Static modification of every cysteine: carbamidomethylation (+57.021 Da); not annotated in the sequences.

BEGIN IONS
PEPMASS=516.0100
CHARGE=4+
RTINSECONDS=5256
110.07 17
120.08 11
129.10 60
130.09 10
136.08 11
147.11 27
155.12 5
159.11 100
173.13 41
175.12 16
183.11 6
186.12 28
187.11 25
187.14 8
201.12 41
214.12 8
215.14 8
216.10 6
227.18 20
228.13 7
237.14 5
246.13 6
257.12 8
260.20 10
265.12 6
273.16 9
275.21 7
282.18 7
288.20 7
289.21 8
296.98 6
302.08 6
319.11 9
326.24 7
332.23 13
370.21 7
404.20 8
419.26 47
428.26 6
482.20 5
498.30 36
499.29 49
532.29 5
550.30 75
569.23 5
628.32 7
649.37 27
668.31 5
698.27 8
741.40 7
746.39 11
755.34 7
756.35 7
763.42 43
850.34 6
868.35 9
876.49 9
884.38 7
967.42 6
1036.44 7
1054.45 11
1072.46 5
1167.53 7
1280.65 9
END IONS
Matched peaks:
ion	m/z
y1 +K	147.11
y2 +K	275.21
y3 +G	332.23
y4 +S	419.26
y5 +M	550.30
y6 +V	649.37
y7 +N	763.42
y8 +L	876.49
y12	1280.65
b2 +IS	201.12
y1-H2O	129.10
y1-NH3	130.09
y5-H2O	532.29
y7-NH3	746.39
b2-H2O	183.11
b3-H2O	282.18
b11-H2O	1167.53
a2	173.13
SGK internal	273.16
MSGK internal	404.20
TNEH internal	482.20
immonium H	110.07
Candidate peptides: {"ISVTNEHSESTLNVMSGKK": 0.90}
Modifications: none; Elemental formula: C85H145N25O32S; Monoisotopic mass: 2060.0208 Da; Bond coverage: 10 of 18; Source protein: Phosphatidylinositol 4-kinase alpha (PI4KA, P42356); Residues: 538-556; Observed mass: 2060.011 Da

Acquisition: This sample is of Homo sapiens origin. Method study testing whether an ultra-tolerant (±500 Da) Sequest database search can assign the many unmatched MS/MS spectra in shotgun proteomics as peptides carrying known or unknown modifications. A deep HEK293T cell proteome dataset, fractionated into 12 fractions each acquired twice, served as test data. Experimental condition: strain: HEK293T; material: cells; method: Q Exactive, data-dependent MS/MS. Peptides were generated by digestion with trypsin. The experiment used HCD for fragmentation.